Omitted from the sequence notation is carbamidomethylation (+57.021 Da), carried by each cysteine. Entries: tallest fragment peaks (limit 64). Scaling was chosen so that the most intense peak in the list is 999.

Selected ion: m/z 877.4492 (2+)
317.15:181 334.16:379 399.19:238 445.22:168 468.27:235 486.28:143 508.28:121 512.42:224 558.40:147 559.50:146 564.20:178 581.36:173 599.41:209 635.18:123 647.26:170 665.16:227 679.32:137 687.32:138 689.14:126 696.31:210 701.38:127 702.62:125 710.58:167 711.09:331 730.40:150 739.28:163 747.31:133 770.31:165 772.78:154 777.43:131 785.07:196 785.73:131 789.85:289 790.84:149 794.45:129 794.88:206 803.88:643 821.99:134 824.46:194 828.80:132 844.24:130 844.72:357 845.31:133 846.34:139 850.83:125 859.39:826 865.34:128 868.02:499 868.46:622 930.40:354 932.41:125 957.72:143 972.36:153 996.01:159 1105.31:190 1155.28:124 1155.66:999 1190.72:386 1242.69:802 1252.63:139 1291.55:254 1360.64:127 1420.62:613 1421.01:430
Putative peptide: VALDISPKPPATTEWE
Confidence in the match: 0.99
Could also be: none found
Mods: none
Elemental formula: C80H124N18O26
Precursor mass error: -5.5 ppm
Explained intensity: 48%
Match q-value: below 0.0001
Taxon: Prymnesium parvum
Precursor neutral mass: 1752.884 Da
Residues whose order the peaks leave open: V1-D4, P9-A11
Labelled peaks: y2 = 334.16 | b4 = 399.19 | y3-H2O = 445.22 | b5 = 512.42 | y4 = 564.20 | b6-H2O = 581.36 | b6 = 599.41 | y5-H2O = 647.26 | y5 = 665.16 | b7 = 696.31 | b14^2 = 711.09 | b15^2 = 803.88 | b8 = 824.46 | prec-H2O^2 = 868.46 | y8 = 930.40 | y10 = 1155.66 | b12 = 1190.72 | y11 = 1242.69 | b13 = 1291.55 | b14 = 1420.62

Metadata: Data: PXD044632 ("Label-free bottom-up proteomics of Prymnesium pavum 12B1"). Taxon: Prymnesium parvum. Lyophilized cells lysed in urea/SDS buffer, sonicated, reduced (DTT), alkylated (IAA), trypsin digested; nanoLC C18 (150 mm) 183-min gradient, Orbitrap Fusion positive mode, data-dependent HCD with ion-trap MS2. Peptides were produced with trypsin as the protease. Instrument = Orbitrap Fusion; fragmentation = CID. Fragment m/z values are accurate only to about 0.5.